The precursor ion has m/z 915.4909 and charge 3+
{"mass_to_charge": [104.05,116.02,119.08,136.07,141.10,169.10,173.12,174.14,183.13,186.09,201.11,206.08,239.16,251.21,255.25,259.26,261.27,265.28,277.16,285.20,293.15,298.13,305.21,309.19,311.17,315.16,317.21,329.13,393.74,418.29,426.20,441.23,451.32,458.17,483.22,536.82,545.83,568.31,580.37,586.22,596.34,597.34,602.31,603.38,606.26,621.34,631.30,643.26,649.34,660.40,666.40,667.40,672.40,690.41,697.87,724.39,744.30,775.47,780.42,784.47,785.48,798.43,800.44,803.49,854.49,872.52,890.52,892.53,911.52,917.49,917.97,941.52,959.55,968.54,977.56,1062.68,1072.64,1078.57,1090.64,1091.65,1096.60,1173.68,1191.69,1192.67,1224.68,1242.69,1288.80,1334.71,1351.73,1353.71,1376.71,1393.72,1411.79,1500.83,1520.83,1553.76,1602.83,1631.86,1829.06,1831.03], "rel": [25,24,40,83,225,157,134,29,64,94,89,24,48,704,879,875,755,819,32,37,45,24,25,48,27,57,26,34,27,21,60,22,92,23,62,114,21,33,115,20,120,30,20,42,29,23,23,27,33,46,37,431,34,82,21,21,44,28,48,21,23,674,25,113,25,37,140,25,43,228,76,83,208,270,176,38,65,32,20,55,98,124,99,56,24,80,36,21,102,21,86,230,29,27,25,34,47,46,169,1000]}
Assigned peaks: {"451.32": "y1 +K(tmtpro)", "580.37": "y2 +E", "667.40": "y3 +S", "798.43": "y4 +M", "911.52": "y5 +I", "968.54": "y6 +G", "1096.60": "y7 +Q", "1393.72": "y10 +PAE", "1553.76": "y11 +C(cam)", "418.29": "b1 +(tmtpro)-I", "603.38": "b3 +GQ", "690.41": "b4 +S", "803.49": "b5 +L", "890.52": "b6 +S", "977.56": "b7 +S", "1090.64": "b8 +L", "1191.69": "b9 +T", "1351.73": "b10 +C(cam)", "780.42": "y4-18", "1376.71": "y10-17", "672.40": "b4-18", "785.48": "b5-18", "872.52": "b6-18", "959.55": "b7-18", "1072.64": "b8-18", "1173.68": "b9-18", "1334.71": "b10-17", "329.13": "internal-C(cam)PA", "426.20": "internal-PAEQ", "483.22": "internal-PAEQG", "104.05": "immonium M", "305.21": "tag ion"}
Proposed peptides:
1) (tmtpro)-IGQSLSSLTC(cam)PAEQGIMSEK(tmtpro) (confidence 99%)
PTMs: a TMTpro tag on the N-terminus, carbamidomethylation on C10 and a TMTpro tag on K20
Calculated mass: 2743.4381 Da
Explained intensity: 31%
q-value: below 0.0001
Neutral mass: 2743.451 Da

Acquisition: Source species: Cricetulus griseus. Sample details: run type: fraction series; strain: CHO-K1 GS; material: cells; extract: tryptic peptides, high pH reversed-phase fraction; fraction: fraction 3. Proteolysis: trypsin. Instrument: timsTOF Pro.